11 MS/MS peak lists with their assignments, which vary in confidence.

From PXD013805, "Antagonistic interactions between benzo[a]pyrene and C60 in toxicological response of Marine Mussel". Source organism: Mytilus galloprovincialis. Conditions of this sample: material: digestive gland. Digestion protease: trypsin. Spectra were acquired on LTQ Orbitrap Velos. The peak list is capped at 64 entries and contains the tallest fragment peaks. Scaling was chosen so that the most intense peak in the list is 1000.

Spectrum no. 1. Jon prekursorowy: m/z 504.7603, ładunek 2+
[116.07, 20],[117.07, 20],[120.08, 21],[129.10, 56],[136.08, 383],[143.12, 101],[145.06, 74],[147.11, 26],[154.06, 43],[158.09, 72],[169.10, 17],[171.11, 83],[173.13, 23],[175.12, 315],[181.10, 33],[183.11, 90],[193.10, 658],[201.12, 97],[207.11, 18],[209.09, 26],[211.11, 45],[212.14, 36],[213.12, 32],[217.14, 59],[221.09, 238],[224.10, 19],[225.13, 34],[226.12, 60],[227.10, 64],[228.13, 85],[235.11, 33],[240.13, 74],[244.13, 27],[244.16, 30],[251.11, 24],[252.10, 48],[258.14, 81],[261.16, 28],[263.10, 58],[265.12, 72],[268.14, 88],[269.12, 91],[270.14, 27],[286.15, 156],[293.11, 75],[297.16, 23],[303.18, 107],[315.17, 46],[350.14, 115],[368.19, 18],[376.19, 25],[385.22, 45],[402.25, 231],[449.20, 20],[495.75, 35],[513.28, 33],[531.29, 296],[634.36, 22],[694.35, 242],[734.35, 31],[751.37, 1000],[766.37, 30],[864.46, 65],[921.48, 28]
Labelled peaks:
| m/z | ion |
|---|---|
| 117.07 | a2 |
| 136.08 | imm Y |
| 143.12 | int GL-CO |
| 145.06 | b2 |
| 158.09 | y1-NH3 |
| 171.11 | int GL |
| 175.12 | y1 |
| 193.10 | int GY-CO |
| 221.09 | int GY |
| 228.13 | int VQ |
| 240.13 | b3-H2O |
| 258.14 | b3 |
| 265.12 | int YE-CO |
| 286.15 | y2-NH3 |
| 293.11 | int YE |
| 297.16 | b4-H2O |
| 303.18 | y2 |
| 315.17 | b4 |
| 350.14 | int GYE |
| 376.19 | y6++ |
| 385.22 | y3-NH3 |
| 402.25 | y3 |
| 449.20 | int GYEV |
| 495.75 | p-H2O++ |
| 513.28 | y4-H2O |
| 531.29 | y4 |
| 694.35 | y5 |
| 734.35 | y6-NH3 |
| 751.37 | y6 |
| 864.46 | y7 |
| 921.48 | y8 |
Sequence: SGLGYEVQR
Reliability: secure, 99%
Error: +2.4 ppm
Backbone bonds with an ion: 8 of 8

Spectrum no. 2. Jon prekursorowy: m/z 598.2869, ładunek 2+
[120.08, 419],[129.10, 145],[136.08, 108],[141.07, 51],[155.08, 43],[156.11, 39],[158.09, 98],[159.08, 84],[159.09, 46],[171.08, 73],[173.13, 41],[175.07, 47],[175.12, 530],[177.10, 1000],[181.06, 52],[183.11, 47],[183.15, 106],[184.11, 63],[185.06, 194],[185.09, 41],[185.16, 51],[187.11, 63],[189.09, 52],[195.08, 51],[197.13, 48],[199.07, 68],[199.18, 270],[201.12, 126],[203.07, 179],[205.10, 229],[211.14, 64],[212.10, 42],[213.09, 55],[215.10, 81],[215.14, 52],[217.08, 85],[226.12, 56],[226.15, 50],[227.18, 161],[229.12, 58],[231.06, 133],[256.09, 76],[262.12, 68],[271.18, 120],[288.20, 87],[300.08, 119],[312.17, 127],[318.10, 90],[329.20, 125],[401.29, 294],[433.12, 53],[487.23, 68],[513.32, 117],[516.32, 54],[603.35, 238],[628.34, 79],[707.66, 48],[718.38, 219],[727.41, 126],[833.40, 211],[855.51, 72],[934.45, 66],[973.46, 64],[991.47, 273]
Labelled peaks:
| m/z | ion |
|---|---|
| 120.08 | imm F |
| 141.07 | int GT-H2O |
| 158.09 | y1-NH3 |
| 159.08 | int GT |
| 175.07 | int DS-CO |
| 175.12 | y1 |
| 177.10 | a2 |
| 185.06 | int DS-H2O |
| 189.09 | int TD-CO |
| 199.07 | int TD-H2O |
| 199.18 | int LI-CO |
| 201.12 | int DL-CO |
| 203.07 | int DS |
| 205.10 | b2 |
| 217.08 | int TD |
| 227.18 | int LI |
| 229.12 | int DL |
| 231.06 | int DD |
| 262.12 | b3 |
| 271.18 | y2-NH3 |
| 288.20 | y2 |
| 300.08 | int DDS-H2O |
| 318.10 | int DDS |
| 401.29 | y3 |
| 433.12 | int DDSD |
| 487.23 | y9-H2O++ |
| 516.32 | y4 |
| 603.35 | y5 |
| 718.38 | y6 |
| 833.40 | y7 |
| 934.45 | y8 |
| 973.46 | y9-H2O |
| 991.47 | y9 |
Sequence: GFGTDDSDLIR
Reliability: secure, 99%
Error: +6.3 ppm
Backbone bonds with an ion: 9 of 10

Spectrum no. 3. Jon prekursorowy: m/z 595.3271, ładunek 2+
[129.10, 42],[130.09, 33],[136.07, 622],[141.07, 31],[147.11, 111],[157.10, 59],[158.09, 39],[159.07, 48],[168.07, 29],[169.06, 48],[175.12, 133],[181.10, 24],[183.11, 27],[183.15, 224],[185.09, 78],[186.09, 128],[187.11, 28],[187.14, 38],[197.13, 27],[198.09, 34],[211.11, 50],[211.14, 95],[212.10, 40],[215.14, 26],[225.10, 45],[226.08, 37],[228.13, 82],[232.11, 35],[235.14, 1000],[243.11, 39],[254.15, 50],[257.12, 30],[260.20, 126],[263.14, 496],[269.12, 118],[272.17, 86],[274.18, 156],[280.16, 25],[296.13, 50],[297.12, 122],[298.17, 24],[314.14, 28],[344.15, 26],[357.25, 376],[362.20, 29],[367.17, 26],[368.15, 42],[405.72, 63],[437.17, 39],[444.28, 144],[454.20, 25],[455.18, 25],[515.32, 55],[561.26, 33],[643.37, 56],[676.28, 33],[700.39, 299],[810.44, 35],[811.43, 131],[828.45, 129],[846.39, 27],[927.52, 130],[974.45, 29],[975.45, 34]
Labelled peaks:
| m/z | ion |
|---|---|
| 129.10 | y1-H2O |
| 130.09 | y1-NH3 |
| 136.07 | imm Y |
| 141.07 | int AS-H2O |
| 147.11 | y1 |
| 157.10 | int SP-CO |
| 158.09 | int QG-CO |
| 159.07 | int AS |
| 183.15 | int PL-CO |
| 185.09 | int SP |
| 186.09 | int QG |
| 211.14 | int PL |
| 228.13 | int VQ |
| 235.14 | a2 |
| 243.11 | int QGG |
| 257.12 | int GGAA |
| 260.20 | y2 |
| 263.14 | b2 |
| 280.16 | int SPL-H2O |
| 298.17 | int SPL |
| 314.14 | int QGGA |
| 357.25 | y3 |
| 362.20 | b3 |
| 405.72 | y9-H2O++ |
| 444.28 | y4 |
| 515.32 | y5 |
| 643.37 | y7 |
| 700.39 | y8 |
| 810.44 | y9-H2O |
| 811.43 | y9-NH3 |
| 828.45 | y9 |
| 927.52 | y10 |
Sequence: VYVQGGAASPLK
Reliability: secure, 99%
Error: -8.9 ppm
Backbone bonds with an ion: 9 of 11

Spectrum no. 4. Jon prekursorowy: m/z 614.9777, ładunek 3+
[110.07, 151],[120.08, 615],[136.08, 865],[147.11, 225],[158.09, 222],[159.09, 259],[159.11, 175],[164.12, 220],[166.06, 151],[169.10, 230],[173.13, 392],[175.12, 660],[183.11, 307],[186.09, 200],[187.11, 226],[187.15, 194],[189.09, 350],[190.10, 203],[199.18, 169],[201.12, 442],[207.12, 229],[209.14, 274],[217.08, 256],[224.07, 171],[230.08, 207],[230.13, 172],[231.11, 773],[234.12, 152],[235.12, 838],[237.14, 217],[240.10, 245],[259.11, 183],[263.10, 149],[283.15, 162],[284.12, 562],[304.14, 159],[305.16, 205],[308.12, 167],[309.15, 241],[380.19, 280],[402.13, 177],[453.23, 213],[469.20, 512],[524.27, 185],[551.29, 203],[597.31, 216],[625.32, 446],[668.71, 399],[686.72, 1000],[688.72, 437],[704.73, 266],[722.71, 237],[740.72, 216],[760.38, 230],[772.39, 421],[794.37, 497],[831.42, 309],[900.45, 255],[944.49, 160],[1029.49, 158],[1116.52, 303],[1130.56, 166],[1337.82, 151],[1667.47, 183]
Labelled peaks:
| m/z | ion |
|---|---|
| 110.07 | imm H |
| 120.08 | imm F |
| 147.11 | y1 |
| 159.09 | imm W |
| 159.11 | a2 |
| 169.10 | b2-H2O |
| 187.11 | b2 |
| 794.37 | y7 |
Sequence: VSPHVWETLGDNDFVK
Reliability: uncertain, 60%
Other candidates: other [uncertain, 40%]

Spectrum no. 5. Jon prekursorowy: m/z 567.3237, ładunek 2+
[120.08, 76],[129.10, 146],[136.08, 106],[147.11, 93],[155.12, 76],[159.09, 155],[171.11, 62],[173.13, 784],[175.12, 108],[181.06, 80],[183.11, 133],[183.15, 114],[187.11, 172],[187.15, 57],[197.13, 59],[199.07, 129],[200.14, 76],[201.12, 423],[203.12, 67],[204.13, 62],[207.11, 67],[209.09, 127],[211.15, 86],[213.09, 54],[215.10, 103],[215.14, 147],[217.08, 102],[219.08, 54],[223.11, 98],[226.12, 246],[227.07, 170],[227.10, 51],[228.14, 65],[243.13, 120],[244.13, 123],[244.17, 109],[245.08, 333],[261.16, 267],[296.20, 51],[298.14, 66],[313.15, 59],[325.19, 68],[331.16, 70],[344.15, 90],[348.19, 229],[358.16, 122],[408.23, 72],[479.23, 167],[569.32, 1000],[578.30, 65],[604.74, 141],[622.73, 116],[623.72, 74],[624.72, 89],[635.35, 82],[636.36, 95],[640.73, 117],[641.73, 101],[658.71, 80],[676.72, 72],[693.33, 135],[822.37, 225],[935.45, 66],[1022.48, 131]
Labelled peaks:
| m/z | ion |
|---|---|
| 120.08 | imm F |
| 129.10 | y1-H2O |
| 147.11 | y1 |
| 171.11 | b2 |
| 187.11 | y2-NH3 |
| 204.13 | y2 |
| 244.13 | y3-NH3 |
| 261.16 | y3 |
| 408.23 | y4 |
| 635.35 | y7 |
Sequence: LGNTLGGLFGGK
Reliability: probable, 90%
Error: +7.7 ppm
Backbone bonds with an ion: 6 of 11

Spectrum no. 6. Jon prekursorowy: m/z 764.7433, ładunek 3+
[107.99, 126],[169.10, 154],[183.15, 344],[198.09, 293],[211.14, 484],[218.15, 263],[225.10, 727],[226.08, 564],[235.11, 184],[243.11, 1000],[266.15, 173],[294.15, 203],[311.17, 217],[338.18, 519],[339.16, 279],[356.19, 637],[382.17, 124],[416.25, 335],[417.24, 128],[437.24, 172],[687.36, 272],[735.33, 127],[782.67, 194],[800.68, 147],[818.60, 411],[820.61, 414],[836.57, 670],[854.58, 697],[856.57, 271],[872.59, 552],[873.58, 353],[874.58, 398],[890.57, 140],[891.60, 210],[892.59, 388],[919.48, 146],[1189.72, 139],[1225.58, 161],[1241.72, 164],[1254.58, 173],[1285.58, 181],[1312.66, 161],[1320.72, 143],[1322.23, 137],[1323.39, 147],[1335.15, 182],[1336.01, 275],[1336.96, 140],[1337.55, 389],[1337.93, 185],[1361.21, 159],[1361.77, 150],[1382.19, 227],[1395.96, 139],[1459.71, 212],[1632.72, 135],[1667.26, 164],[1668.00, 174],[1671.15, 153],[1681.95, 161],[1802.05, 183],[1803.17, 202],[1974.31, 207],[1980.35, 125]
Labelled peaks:
| m/z | ion |
|---|---|
| 218.15 | y2 |
| 225.10 | b2-H2O |
| 226.08 | b2-NH3 |
| 243.11 | b2 |
| 266.15 | y5++ |
| 338.18 | b3-H2O |
| 339.16 | b3-NH3 |
| 356.19 | b3 |
| 382.17 | int FSF |
| 416.25 | y4 |
| 437.24 | b4-H2O |
| 687.36 | y6 |
| 919.48 | y16++ |
| 1312.66 | y11 |
| 1459.71 | y12 |
Sequence: QNLVPAPIFSFYLDRDPTAK
Reliability: probable, 90%
Error: +5.7 ppm
Backbone bonds with an ion: 9 of 19

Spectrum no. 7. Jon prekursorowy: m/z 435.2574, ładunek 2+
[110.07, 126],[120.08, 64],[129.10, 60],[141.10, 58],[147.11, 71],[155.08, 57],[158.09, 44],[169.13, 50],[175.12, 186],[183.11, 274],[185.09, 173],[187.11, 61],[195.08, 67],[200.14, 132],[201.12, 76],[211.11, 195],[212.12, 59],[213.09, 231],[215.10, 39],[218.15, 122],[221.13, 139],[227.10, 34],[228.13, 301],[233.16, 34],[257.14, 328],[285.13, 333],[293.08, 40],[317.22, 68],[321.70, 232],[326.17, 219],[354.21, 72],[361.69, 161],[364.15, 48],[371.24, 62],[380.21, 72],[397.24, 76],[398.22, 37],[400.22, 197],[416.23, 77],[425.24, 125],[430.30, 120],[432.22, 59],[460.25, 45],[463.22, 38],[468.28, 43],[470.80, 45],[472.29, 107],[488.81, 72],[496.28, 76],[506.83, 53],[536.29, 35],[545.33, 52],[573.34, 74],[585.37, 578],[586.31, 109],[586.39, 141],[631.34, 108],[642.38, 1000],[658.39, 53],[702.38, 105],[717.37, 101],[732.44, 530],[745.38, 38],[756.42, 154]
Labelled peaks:
| m/z | ion |
|---|---|
| 110.07 | imm H |
| 120.08 | imm F |
| 158.09 | y1-NH3 |
| 175.12 | y1 |
| 228.13 | y4-NH3++ |
| 257.14 | a2 |
| 285.13 | b2 |
| 354.21 | y3-NH3 |
| 371.24 | y3 |
| 380.21 | b3-H2O |
| 398.22 | b3 |
| 472.29 | y4 |
| 585.37 | y5 |
| 732.44 | y6 |
Sequence: HFLTPVR
Reliability: secure, 98%
Error: +9.6 ppm
Backbone bonds with an ion: 5 of 6

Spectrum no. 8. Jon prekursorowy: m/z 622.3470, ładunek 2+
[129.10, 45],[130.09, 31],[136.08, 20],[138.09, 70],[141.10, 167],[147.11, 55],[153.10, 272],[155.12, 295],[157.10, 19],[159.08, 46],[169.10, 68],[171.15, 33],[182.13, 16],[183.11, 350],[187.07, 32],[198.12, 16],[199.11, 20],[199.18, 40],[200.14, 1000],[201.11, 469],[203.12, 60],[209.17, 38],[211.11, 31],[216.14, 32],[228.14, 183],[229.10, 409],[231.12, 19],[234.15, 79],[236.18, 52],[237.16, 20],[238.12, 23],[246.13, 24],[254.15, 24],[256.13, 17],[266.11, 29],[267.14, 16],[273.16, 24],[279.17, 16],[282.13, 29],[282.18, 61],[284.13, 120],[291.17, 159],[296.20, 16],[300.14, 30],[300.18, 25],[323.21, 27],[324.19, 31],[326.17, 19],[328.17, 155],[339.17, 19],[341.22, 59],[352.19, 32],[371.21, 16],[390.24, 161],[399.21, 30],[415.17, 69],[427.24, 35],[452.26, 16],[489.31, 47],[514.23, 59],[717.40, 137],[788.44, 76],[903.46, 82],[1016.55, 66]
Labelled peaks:
| m/z | ion |
|---|---|
| 129.10 | y1-H2O |
| 130.09 | y1-NH3 |
| 147.11 | y1 |
| 200.14 | a2 |
| 211.11 | b2-NH3 |
| 216.14 | y2-H2O |
| 228.14 | b2 |
| 234.15 | y2 |
| 273.16 | y3-H2O |
| 284.13 | int DAP |
| 291.17 | y3 |
| 300.14 | int APM |
| 323.21 | b3-H2O |
| 324.19 | b3-NH3 |
| 328.17 | int PMV |
| 341.22 | b3 |
| 390.24 | y4 |
| 399.21 | int APMV |
| 415.17 | int DAPM |
| 427.24 | int PMVV |
| 489.31 | y5 |
| 717.40 | y7 |
| 788.44 | y8 |
| 903.46 | y9 |
| 1016.55 | y10 |
Sequence: NLLDAPMVVGSK
Reliability: secure, 99%
Error: +12.2 ppm
Backbone bonds with an ion: 9 of 11

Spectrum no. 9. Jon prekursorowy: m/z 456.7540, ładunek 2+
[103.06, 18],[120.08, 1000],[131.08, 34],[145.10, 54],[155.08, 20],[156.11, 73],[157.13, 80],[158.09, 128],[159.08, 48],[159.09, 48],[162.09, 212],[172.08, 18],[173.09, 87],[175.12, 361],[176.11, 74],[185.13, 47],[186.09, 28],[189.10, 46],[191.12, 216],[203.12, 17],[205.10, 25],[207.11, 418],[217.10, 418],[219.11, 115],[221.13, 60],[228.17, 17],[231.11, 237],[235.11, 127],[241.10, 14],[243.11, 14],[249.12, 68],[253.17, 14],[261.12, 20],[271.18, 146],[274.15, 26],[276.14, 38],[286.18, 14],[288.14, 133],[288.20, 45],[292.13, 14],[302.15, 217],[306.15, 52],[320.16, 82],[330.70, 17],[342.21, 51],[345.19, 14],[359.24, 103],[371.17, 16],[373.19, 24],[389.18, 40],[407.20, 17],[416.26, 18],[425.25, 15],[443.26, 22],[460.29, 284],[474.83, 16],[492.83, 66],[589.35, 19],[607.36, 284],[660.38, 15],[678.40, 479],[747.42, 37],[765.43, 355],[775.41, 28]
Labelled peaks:
| m/z | ion |
|---|---|
| 120.08 | imm F |
| 131.08 | int SA-CO |
| 145.10 | int TA-CO |
| 155.08 | int TA-H2O |
| 157.13 | int AL-CO |
| 158.09 | y1-NH3 |
| 159.08 | int SA |
| 173.09 | int TA |
| 175.12 | y1 |
| 185.13 | int AL |
| 191.12 | int AF-CO |
| 207.11 | a2 |
| 217.10 | b2-H2O |
| 219.11 | int AF |
| 221.13 | int FT-CO |
| 231.11 | int FT-H2O |
| 235.11 | b2 |
| 249.12 | int FT |
| 271.18 | y2-NH3 |
| 286.18 | int TAL |
| 288.14 | b3-H2O |
| 288.20 | y2 |
| 302.15 | int AFT-H2O |
| 306.15 | b3 |
| 320.16 | int AFT |
| 330.70 | y6-H2O++ |
| 342.21 | y3-NH3 |
| 359.24 | y3 |
| 407.20 | int SAFT |
| 443.26 | y4-NH3 |
| 460.29 | y4 |
| 589.35 | y5-H2O |
| 607.36 | y5 |
| 660.38 | y6-H2O |
| 678.40 | y6 |
| 747.42 | y7-H2O |
| 765.43 | y7 |
Sequence: FSAFTALR
Reliability: secure, 99%
Error: +7.6 ppm
Backbone bonds with an ion: 7 of 7

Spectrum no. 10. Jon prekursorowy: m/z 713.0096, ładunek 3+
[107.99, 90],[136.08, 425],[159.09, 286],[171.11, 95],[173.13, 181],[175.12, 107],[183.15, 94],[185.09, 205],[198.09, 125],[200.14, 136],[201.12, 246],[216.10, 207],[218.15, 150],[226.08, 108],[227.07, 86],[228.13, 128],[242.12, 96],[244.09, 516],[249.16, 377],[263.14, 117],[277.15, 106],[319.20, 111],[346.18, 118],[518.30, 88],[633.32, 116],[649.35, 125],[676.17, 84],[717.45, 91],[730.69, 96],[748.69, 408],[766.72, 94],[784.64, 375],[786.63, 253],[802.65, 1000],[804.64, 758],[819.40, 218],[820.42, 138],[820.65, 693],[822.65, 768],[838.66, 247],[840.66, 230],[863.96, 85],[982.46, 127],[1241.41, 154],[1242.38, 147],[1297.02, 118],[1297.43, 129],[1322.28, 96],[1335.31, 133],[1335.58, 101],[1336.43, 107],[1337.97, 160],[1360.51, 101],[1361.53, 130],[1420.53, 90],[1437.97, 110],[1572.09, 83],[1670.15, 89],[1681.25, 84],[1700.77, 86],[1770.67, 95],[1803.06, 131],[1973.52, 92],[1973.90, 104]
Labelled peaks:
| m/z | ion |
|---|---|
| 136.08 | imm Y |
| 159.09 | imm W |
| 200.14 | y2-H2O |
| 201.12 | y2-NH3 |
| 218.15 | y2 |
| 249.16 | a2 |
| 277.15 | b2 |
| 319.20 | y3 |
| 346.18 | b3-H2O |
| 518.30 | y5 |
| 633.32 | y6 |
| 819.40 | y7 |
| 982.46 | y8 |
Sequence: IYSINEGYSQYWDQATAK
Reliability: probable, 90%
Error: +12.6 ppm
Backbone bonds with an ion: 7 of 17

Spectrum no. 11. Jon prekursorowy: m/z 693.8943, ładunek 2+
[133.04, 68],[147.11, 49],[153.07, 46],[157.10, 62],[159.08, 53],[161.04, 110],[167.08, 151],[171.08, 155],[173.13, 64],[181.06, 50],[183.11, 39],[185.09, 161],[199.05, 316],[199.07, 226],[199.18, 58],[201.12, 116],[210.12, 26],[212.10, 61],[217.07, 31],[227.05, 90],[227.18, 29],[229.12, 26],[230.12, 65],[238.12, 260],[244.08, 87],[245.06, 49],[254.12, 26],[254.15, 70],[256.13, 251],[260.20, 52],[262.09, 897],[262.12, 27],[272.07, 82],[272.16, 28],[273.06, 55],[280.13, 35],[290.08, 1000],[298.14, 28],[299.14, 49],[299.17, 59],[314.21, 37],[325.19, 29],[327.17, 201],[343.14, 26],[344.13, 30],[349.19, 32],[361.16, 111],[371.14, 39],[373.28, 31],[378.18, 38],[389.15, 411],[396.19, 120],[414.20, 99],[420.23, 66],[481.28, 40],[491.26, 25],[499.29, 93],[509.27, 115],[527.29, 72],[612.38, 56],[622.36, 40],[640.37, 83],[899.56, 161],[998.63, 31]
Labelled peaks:
| m/z | ion |
|---|---|
| 133.04 | a1 |
| 147.11 | y1 |
| 157.10 | int PS-CO |
| 159.08 | int SA |
| 167.08 | int PS-H2O |
| 173.13 | int SL-CO |
| 183.11 | int SL-H2O |
| 185.09 | int PS |
| 199.18 | int LL-CO |
| 201.12 | int SL |
| 212.10 | int SAA-H2O |
| 227.18 | int LL |
| 229.12 | int EV |
| 230.12 | int SAA |
| 238.12 | int PSA-H2O |
| 254.15 | int ASL-H2O |
| 256.13 | int PSA |
| 260.20 | y2 |
| 262.09 | a2 |
| 272.07 | b2-H2O |
| 272.16 | int ASL |
| 290.08 | b2 |
| 314.21 | y6-NH3++ |
| 327.17 | int PSAA |
| 361.16 | a3 |
| 371.14 | b3-H2O |
| 373.28 | y3 |
| 389.15 | b3 |
| 414.20 | int PSAAS |
| 527.29 | int PSAASL |
| 899.56 | y9 |
| 998.63 | y10 |
Sequence: C[Carbamidomethyl]EVVPSAASLLIK
Reliability: secure, 99%
Error: +11.0 ppm
Backbone bonds with an ion: 6 of 12